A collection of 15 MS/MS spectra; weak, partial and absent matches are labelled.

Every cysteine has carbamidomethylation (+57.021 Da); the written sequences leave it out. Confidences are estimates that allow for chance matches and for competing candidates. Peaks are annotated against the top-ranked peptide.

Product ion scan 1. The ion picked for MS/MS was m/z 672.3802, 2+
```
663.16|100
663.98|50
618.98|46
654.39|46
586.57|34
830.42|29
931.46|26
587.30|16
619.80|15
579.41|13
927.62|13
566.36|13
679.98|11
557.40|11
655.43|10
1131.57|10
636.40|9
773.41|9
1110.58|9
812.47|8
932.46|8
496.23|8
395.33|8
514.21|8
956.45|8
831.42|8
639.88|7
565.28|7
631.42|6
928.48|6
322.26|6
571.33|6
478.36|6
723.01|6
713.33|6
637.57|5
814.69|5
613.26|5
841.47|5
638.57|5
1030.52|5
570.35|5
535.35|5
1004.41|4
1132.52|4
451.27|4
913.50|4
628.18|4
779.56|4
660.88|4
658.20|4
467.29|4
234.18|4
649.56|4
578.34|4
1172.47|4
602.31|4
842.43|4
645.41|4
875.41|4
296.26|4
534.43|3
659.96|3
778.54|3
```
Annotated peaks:
y2 +SK	234.18
y7	773.41
y8 +G	830.42
y9 +T	931.46
y10 +V	1030.52
y11 +T	1131.57
y11^2	566.36
b5	514.21
b6 +G	571.33
b11	1110.58
y8-18	812.47
y9-18	913.50
b3-18	296.26
b4-18	395.33
b5-18	496.23
b7-18	654.39
y11-18^2 or y5-18	557.40
prec-18^2	663.16
b7-18 13C	655.43
y8 13C	831.42
y9 13C	932.46
y11 13C	1132.52
Top candidate: IVTVTGTPNNISK, probability 0.99
Mass error: +0.2 ppm | Residues whose order the peaks leave open: I1-V2, T7-I11, S12-K13

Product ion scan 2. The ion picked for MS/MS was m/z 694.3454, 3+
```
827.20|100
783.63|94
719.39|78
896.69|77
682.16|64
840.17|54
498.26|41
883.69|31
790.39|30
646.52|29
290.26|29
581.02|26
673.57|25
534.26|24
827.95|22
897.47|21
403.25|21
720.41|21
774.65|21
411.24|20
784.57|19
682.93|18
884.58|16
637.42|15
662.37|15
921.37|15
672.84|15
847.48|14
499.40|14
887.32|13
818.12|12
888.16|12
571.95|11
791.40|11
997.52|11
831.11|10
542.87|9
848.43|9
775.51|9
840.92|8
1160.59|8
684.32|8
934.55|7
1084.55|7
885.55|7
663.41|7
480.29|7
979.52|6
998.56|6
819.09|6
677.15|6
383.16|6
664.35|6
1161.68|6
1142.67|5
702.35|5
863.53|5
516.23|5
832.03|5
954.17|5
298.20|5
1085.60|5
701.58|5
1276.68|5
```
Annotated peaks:
y2 +DR	290.26
y3 +L	403.25
y4 +M	534.26
y5 +Q	662.37
y6 +G	719.39
y7 +A	790.39
y8 +M	921.37
y9 +Y	1084.55
y9^2	542.87
y14^2	783.63
y15^2 +S	827.20
y16^2 +I	883.69
b4	516.23
b6 +PA	684.32
b9 +TVL	997.52
b10 +Y	1160.59
b10^2	581.02
b11^2 +M	646.52
b12^2 +A	682.16
b15^2 +GQM	840.17
b16^2 +L	896.69
b17^2 +D	954.17
y6-17	702.35
y15-18^2	818.12
b2-18	298.20
b3-18	411.24
b4-18	498.26
b9-18	979.52
b10-18	1142.67
b10-18^2	571.95
b11-18^2	637.42
b12-18^2	672.84
b15-18^2	831.11
b14^2 or y14-18^2	774.65
y5 13C	663.41
y6 13C	720.41
y7 13C	791.40
b9 13C	998.56
y9 13C	1085.60
b10 13C	1161.68
Top candidate: EWISPATVLYMAGQMLDR, probability 0.99
Mass error: +1.1 ppm | Residues whose order the peaks leave open: E1-W2, P5-A6, T7-L9

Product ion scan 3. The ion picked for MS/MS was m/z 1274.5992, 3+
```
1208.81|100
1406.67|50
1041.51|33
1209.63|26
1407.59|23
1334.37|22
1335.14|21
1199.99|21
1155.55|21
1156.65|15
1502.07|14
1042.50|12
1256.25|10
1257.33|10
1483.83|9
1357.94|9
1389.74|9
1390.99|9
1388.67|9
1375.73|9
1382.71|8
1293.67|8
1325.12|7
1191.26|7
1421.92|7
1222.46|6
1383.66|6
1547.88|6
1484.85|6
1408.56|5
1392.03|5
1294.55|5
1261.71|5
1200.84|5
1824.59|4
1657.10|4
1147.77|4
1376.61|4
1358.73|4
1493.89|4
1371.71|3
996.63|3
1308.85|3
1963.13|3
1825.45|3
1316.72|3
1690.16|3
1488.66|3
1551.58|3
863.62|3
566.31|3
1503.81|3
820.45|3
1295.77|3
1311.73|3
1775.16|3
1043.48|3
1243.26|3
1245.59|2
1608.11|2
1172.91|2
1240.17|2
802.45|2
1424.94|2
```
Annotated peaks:
y4	566.31
y8	1041.51
y9 +N	1155.55
y11 +NL	1382.71
y12 +T	1483.83
y14^2 +EL	863.62
y20^2	1208.81
y23^2 +NAL	1357.94
y24^2 +Q	1421.92
y25^2 +C	1502.07
b7	820.45
b10 +CQN	1222.46
b11 +A	1293.67
b12 +L	1406.67
b13 +P	1503.81
b23^2	1334.37
b31^2	1824.59
y21-18^2	1256.25
b7-18	802.45
b12-18	1388.67
b12-17	1389.74
b23-18^2	1325.12
y20-17^2 or y20-18^2	1199.99
y8 13C	1042.50
y9 13C	1156.65
b11 13C	1294.55
y11 13C	1383.66
b12 13C	1407.59
y12 13C	1484.85
Top candidate: ETITEFVCQNALPNQSTYELTNLNPNTYYEVR, probability 0.90
Mass error: -3.5 ppm | Residues whose order the peaks leave open: E1-V7, N14-Y18, E19-L20, N22-L23, P25-Y28, Y29-V31

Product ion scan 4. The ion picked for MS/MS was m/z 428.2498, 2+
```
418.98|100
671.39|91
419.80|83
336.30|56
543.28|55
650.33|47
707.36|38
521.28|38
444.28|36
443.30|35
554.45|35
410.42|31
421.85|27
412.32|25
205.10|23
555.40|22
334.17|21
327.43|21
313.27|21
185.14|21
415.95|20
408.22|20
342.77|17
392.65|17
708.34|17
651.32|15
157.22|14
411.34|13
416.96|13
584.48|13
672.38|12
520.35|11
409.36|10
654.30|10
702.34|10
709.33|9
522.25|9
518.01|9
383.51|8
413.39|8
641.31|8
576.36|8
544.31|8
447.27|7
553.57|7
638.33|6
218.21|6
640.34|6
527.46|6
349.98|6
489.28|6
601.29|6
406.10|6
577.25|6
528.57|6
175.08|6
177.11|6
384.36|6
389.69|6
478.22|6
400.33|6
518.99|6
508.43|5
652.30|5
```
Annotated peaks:
y2 +AK	218.21
y4 +PE	444.28
y5 +V	543.28
y6 +Q	671.39
y6^2	336.30
b2 +AL	185.14
b3 +Q	313.27
b4 +V	412.32
b6 +PE	638.33
a2	157.22
prec-18^2	418.98
b4 13C	413.39
y5 13C	544.31
y6 13C	672.38
Top candidate: ALQVPEAK, probability 0.99
Mass error: -1.3 ppm | Residues whose order the peaks leave open: A1-L2, P5-E6, A7-K8

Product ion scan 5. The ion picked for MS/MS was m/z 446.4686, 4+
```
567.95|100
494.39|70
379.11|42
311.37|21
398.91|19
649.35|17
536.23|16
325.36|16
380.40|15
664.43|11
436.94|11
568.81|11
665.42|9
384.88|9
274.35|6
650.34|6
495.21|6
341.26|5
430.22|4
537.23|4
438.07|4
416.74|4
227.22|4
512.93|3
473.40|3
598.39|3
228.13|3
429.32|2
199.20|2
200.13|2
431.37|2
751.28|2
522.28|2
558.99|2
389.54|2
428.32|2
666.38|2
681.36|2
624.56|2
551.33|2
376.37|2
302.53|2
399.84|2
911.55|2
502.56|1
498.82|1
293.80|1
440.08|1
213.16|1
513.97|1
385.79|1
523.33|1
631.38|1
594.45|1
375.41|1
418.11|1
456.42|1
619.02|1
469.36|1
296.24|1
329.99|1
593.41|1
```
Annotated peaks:
y4^2	274.35
y6^2 +PD	380.40
y7^2 +I	436.94
y8^2 +D	494.39
y9^2 +F	567.95
y9^3	379.11
y10^3 +L	416.74
b4	536.23
b5 +L	649.35
b5^2	325.36
b6^2 +F	398.91
b8^2 +DI	512.93
b2-17	227.22
b4 13C	537.23
b5 13C	650.34
Top candidate: DKEYLFDIPDDREK, probability 0.99
Mass error: -1.1 ppm | Source protein: Anoctamin (A0A8W8JE65) | Residues whose order the peaks leave open: D1-Y4, P9-D10, D11-K14

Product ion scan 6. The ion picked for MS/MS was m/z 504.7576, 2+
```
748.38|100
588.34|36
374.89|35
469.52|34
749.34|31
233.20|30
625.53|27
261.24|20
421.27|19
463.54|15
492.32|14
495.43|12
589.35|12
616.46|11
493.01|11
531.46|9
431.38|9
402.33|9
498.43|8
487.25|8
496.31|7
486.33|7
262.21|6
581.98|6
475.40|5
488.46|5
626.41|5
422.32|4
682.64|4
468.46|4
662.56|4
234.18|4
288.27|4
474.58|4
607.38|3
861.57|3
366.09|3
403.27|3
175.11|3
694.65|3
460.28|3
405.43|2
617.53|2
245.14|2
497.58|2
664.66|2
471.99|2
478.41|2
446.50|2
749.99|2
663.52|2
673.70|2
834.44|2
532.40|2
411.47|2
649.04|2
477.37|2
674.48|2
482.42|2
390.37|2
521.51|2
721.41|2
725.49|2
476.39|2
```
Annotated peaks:
y1 +R	175.11
y2 +L	288.27
y3 +N	402.33
y4 +W	588.34
y5 +C	748.38
y5^2	374.89
y6 +L	861.57
y6^2	431.38
b2 +FL	261.24
b3 +C	421.27
b4 +W	607.38
b5 +N	721.41
b6 +L	834.44
a2	233.20
b3 13C	422.32
y5 13C	749.34
Top candidate: FLCWNLR, probability 0.99
Mass error: -0.5 ppm | Source protein: Transmembrane protein 217 (CGI_10008320, K1PL05) | Residues whose order the peaks leave open: none

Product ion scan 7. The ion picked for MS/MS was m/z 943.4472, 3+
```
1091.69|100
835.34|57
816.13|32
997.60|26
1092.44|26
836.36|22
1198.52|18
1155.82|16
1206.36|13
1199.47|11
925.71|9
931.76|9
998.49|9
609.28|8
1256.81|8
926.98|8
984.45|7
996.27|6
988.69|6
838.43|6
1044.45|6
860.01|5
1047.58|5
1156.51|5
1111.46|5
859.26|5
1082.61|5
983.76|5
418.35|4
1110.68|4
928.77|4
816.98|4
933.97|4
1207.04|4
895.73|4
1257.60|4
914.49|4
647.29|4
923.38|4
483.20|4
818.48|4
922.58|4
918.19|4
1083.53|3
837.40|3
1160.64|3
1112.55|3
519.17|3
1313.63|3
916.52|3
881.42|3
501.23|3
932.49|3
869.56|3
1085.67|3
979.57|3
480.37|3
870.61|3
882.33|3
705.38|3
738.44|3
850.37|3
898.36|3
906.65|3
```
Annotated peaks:
y5	609.28
y6 +E	738.44
y7 +P	835.34
y9 +YL	1111.46
y10 +S	1198.52
y11 +D	1313.63
y18^2	1091.69
y19^2 +K	1155.82
y20^2 +T	1206.36
b6	519.17
b7 +K	647.29
b10 +PFR	1047.58
b15^2	816.13
b18^2 +SYL	997.60
b20^2 +PE	1110.68
b6-18	501.23
b17-18^2	931.76
y7 13C	836.36
y9 13C	1112.55
y10 13C	1199.47
Top candidate: SGGDTTKPFRPELEDSYLPEEYAAR, probability 0.99
Mass error: -3.6 ppm | Residues whose order the peaks leave open: S1-T5, P8-R10, P11-E14, Y17-L18, E21-R25

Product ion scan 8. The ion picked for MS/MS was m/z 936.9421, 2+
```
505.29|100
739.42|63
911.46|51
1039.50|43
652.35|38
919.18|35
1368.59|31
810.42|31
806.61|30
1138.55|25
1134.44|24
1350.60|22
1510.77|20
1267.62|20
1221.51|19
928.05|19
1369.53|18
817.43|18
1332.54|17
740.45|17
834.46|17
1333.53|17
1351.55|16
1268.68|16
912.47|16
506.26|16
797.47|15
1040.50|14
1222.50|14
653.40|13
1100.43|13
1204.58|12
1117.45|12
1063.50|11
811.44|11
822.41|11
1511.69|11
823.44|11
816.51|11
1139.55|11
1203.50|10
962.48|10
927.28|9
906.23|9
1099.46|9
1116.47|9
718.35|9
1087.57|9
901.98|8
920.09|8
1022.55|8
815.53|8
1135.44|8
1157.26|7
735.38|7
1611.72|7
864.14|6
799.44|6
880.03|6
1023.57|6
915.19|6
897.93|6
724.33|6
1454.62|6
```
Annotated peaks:
y4	505.29
y5 +F	652.35
y6 +S	739.42
y7 +A	810.42
y8 +T	911.46
y9 +Q	1039.50
y10 +V	1138.55
y11 +E	1267.62
y14 +GGE	1510.77
y15 +T	1611.72
y15^2	806.61
y16^2 +F	880.03
b7	735.38
b8 +V	834.46
b9 +Q	962.48
b10 +T	1063.50
b11 +A	1134.44
b12 +S	1221.51
b13 +F	1368.59
b11-18	1116.47
b11-17	1117.45
b12-18	1203.50
b12-17	1204.58
b13-18	1350.60
b7-17 or y13-18^2	718.35
prec-18^2	928.05
y4 13C	506.26
y5 13C	653.40
y6 13C	740.45
y7 13C	811.44
y8 13C	912.47
y9 13C	1040.50
b11 13C	1135.44
y10 13C	1139.55
b12 13C	1222.50
y11 13C	1268.68
b13 13C	1369.53
y14 13C	1511.69
Top candidate: NFTGGEEVQTASFPNFK, probability 0.99
Mass error: +0.3 ppm | Source protein: BtpA family membrane complex biogenesis protein (A0A8W8JV69) | Residues whose order the peaks leave open: G4-E6, P14-K17

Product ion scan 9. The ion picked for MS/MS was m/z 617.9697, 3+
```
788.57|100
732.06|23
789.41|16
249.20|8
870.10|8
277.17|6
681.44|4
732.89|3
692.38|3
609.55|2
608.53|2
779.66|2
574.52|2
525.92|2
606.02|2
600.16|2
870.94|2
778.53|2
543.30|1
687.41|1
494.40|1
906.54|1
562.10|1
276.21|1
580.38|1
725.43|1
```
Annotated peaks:
y11^2	681.44
y12^2 +T	732.06
y13^2 +I	788.57
y14^2 +Y	870.10
b2 +LY	277.17
a2	249.20
Top candidate: LYITNVQEEDKQDEK, probability 0.90
Mass error: -1.4 ppm | Source protein: Neuroglian (A0A8W8M0R5) | Residues whose order the peaks leave open: N5-K15

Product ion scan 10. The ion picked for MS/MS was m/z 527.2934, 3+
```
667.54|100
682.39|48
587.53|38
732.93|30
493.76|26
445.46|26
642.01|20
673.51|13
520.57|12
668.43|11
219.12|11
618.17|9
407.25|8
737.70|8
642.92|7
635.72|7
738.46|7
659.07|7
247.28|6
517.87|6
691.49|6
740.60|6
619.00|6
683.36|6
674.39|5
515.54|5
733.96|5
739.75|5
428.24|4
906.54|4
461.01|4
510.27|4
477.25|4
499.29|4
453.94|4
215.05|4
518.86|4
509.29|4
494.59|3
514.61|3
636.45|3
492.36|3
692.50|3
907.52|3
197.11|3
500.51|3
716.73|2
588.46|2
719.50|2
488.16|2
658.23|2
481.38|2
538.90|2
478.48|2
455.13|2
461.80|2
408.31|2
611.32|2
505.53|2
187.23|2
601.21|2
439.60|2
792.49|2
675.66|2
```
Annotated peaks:
y8	906.54
y8^2	453.94
y10^2 +GI	538.90
y11^2 +P	587.53
y12^2 +C	667.54
b2 +FV	247.28
b3 +C	407.25
a2	219.12
b3 13C	408.31
y8 13C	907.52
Top candidate: FVCPGIPHAIDLLK, probability 0.99
Mass error: -0.5 ppm | Residues whose order the peaks leave open: F1-V2, G5-I6, P7-K14

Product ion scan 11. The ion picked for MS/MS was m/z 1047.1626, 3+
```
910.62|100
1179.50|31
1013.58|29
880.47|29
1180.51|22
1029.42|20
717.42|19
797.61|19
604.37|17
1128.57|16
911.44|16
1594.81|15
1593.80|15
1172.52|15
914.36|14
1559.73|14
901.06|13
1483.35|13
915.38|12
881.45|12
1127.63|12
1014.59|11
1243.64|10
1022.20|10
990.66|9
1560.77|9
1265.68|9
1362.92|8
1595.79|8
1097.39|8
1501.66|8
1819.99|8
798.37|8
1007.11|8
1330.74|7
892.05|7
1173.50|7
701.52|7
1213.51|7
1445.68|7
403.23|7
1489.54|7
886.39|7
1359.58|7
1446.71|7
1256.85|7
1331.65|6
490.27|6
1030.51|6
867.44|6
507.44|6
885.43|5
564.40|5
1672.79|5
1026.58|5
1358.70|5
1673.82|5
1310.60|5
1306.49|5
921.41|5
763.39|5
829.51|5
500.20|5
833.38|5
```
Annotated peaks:
y6	701.52
y7 +Q	829.51
y9 +PS	1013.58
y9^2	507.44
y10 +N	1127.63
y10^2	564.40
y19^2	1022.20
y23^2	1265.68
y25^2 +SV	1358.70
b7	885.43
b9 +PD	1097.39
b15^2	833.38
b18^2 +SEM	1007.11
b25^2	1362.92
b27^2 +QL	1483.35
b7-18	867.44
y9 13C	1014.59
Top candidate: FLYSVDCPDPGLTEASEMNPSQTALQLR, probability 0.90
Mass error: +0.7 ppm | Source protein: Fibropellin-1 (A0A8W8JHD7) | Residues whose order the peaks leave open: F1-Y3, S4-V5, D6-C7, P8-D9, P10-A15, S16-M18, P20-S21, T23-L25, Q26-L27

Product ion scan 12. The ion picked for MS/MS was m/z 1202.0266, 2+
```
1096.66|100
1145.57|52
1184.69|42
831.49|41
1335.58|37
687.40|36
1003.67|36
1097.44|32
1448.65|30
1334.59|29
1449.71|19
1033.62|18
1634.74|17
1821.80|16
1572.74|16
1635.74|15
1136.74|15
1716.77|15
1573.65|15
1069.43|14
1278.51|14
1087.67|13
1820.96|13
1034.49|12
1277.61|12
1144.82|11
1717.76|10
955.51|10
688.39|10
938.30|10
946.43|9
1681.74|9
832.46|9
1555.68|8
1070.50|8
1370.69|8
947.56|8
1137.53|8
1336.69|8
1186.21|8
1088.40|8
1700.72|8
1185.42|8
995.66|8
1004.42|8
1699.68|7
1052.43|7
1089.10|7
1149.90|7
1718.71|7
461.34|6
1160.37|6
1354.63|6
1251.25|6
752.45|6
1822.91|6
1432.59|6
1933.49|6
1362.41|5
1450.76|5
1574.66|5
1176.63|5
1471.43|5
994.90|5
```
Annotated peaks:
y3 +WQK	461.34
y5 +PE	687.40
y7 +GS	831.49
y8 +D	946.43
y9 +S	1033.62
y11 +PF	1277.61
y12 +G	1334.59
y13 +N	1448.65
y14 +W	1634.74
y16 +GE	1820.96
y18^2 +GQ	1003.67
y19^2 +W	1096.66
b8	955.51
b9 +N	1069.43
b12 +GPF	1370.69
b14 +SD	1572.74
b16 +GS	1716.77
y19-18^2	1087.67
b7-17	752.45
b8-17	938.30
b9-17	1052.43
b14-17	1555.68
b16-17	1699.68
y5 13C	688.39
y7 13C	832.46
y9 13C	1034.49
b9 13C	1070.50
y13 13C	1449.71
b14 13C	1573.65
y14 13C	1635.74
b16-17 13C	1700.72
b16 13C	1717.76
y16 13C	1821.80
Top candidate: NPWGQGEWNGPFSDGSPEWQK, probability 0.99
Mass error: +1.4 ppm | Residues whose order the peaks leave open: N1-P2, G4-Q5, G6-E7, P11-F12, G15-S16, P17-E18, W19-K21

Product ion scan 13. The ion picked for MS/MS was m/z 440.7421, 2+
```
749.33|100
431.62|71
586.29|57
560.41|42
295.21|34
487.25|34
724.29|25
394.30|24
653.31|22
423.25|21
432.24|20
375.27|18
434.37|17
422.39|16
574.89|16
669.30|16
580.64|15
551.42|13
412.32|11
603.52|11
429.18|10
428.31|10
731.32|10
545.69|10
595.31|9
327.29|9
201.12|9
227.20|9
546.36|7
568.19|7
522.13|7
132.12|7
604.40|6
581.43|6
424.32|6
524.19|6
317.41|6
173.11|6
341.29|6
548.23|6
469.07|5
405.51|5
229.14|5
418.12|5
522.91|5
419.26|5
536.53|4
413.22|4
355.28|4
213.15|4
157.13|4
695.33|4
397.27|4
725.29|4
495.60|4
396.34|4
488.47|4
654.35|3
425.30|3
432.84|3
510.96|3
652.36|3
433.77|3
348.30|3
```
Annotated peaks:
y1 +I	132.12
y2 +Y	295.21
y3 +V	394.30
b2 +LS	201.12
b5 +ASQ	487.25
b6 +V	586.29
b7 +Y	749.33
b7-18	731.32
a2	173.11
prec-18^2	431.62
Top candidate: LSASQVYI, probability 0.99
Mass error: -0.6 ppm | Residues whose order the peaks leave open: L1-S2, A3-Q5

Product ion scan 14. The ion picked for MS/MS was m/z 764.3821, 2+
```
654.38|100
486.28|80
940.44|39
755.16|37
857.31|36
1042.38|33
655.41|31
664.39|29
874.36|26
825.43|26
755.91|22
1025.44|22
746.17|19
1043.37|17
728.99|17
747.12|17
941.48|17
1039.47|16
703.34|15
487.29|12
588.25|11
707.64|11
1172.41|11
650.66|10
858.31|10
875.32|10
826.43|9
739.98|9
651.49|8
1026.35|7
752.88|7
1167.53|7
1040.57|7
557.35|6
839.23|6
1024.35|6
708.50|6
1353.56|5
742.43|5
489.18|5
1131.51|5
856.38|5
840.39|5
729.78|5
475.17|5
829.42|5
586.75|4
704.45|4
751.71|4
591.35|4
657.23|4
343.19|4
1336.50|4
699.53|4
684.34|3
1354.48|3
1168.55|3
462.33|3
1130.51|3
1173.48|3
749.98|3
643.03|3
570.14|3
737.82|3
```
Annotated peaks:
y4	486.28
y5 +A	557.35
y6 +P	654.38
y8 +GN	825.43
y9 +D	940.44
y10 +V	1039.47
y11 +Q	1167.53
y12^2 +C	664.39
b4	489.18
b5 +V	588.25
b6 +D	703.34
b8 +GN	874.36
b10 +PA	1042.38
b13 +PTI	1353.56
b3-18	343.19
b7-18	742.43
b8-18	856.38
b8-17	857.31
b10-18	1024.35
b10-17	1025.44
b13-17	1336.50
prec-18^2	755.16
y4 13C	487.29
y6 13C	655.41
b6 13C	704.45
y8 13C	826.43
b8-17 13C	858.31
b8 13C	875.32
y9 13C	941.48
b10-17 13C	1026.35
y10 13C	1040.57
b10 13C	1043.37
y11 13C	1168.55
b13 13C	1354.48
Top candidate: ISCQVDGNPAPTIR, probability 0.50; alternatively ISCQVDGNPAPTLR, probability 0.50
I/L variants: identical fragment masses.

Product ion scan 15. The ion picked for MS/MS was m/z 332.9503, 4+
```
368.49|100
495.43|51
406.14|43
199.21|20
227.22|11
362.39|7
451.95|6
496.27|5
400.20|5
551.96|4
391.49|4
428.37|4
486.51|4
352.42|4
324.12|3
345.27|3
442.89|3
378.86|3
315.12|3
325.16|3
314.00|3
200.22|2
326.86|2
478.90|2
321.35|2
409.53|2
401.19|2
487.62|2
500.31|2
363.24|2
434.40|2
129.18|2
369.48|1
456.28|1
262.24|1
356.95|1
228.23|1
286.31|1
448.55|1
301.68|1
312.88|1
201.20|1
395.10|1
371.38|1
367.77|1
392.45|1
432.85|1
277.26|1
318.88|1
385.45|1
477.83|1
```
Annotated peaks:
y6^2	352.42
y8^2 +AK	451.95
y9^2 +S	495.43
y10^2 +I	551.96
y10^3	368.49
b2 +II	227.22
a2	199.21
b8^2 or y11^3	406.14
Top candidate: IIISAKPSKEDK, probability 0.98
Mass error: +0.7 ppm | Residues whose order the peaks leave open: A5-K6, P7-K12

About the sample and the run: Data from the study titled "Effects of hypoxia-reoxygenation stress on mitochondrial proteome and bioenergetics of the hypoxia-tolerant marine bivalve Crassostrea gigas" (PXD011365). Material from Magallana gigas was analysed. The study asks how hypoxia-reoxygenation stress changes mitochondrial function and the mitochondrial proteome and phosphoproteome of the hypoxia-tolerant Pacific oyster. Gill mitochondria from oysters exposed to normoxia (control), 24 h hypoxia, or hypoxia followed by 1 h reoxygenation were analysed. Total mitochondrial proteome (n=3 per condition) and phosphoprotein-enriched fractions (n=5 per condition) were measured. The enzyme used for digestion was trypsin. Fragment tolerance: 0.5 m/z.